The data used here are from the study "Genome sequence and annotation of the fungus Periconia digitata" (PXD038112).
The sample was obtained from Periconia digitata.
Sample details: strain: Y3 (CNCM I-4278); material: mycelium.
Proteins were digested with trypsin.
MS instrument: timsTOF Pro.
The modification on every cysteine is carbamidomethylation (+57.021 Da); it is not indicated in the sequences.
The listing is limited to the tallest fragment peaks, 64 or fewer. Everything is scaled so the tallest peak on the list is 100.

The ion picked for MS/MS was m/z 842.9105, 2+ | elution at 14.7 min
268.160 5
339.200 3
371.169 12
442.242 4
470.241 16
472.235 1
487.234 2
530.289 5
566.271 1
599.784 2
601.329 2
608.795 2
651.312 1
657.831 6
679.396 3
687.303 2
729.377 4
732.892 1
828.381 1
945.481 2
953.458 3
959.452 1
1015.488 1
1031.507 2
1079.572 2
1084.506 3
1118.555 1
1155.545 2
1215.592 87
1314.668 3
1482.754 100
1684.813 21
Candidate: AMPAVPSSSQQAPSQAK
Conf.: 0.99
PTMs: none
Molecular formula: C70H117N21O25S
Calculated mass: 1683.8250 Da
Precursor mass error: -11.0 ppm
Explained intensity: 82%
Backbone bonds with an ion: 9 of 16
From protein: Uncharacterized protein (PDIGIT_LOCUS8828, A0A9W4UK71)
Protein positions: 322-338
Protein's organism: Periconia digitata
Precursor neutral mass: 1683.806 Da
Peaks accounted for: 530.289 (y5), 601.329 (y6), 729.377 (y7), 1031.507 (y10), 1118.555 (y11), 1215.592 (y12), 1314.668 (y13), 657.831 (y13++), 1482.754 (y15), 371.169 (b4), 470.241 (b5), 828.381 (b9), 1084.506 (b11), 1155.545 (b12), 599.784 (y12-NH3++)